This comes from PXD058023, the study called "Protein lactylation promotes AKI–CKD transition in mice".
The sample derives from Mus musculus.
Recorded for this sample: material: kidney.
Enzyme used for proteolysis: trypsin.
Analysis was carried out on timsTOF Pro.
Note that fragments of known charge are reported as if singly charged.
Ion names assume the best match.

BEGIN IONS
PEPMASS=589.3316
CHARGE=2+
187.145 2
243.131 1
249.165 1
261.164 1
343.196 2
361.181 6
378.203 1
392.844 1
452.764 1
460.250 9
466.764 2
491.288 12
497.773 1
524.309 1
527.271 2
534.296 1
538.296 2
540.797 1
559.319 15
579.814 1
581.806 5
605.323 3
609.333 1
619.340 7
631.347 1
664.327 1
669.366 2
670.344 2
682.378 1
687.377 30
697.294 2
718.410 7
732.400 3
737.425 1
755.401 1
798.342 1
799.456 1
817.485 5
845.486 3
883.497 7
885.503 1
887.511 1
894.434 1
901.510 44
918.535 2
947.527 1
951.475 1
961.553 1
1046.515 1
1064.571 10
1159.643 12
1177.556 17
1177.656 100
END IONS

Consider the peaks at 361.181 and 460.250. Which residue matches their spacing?
Spacing 99.069 -> valine (V), residue mass 99.068.

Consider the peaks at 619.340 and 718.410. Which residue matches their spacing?
The gap amounts to 99.070; the matching residue is valine (V) at residue mass 99.068.

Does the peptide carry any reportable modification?
Yes; hydroxyisobutyrylation on K3.

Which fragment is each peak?
361.181 y3, 460.250 y4, 559.319 y5, 687.377 y6, 901.510 y7, 1064.571 y8, 491.288 b3, 619.340 b4, 718.410 b5, 817.485 b6, 669.366 y6-H2O, 670.344 y6-NH3, 883.497 y7-H2O, 1177.656 precursor, 343.196 int K(hib)Q, 378.203 int YK(hib)

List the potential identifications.
- LYK(hib)QVVEGR (high, 90%)

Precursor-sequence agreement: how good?
With a calculated m/z of 589.3324, the error comes to -1.4 ppm.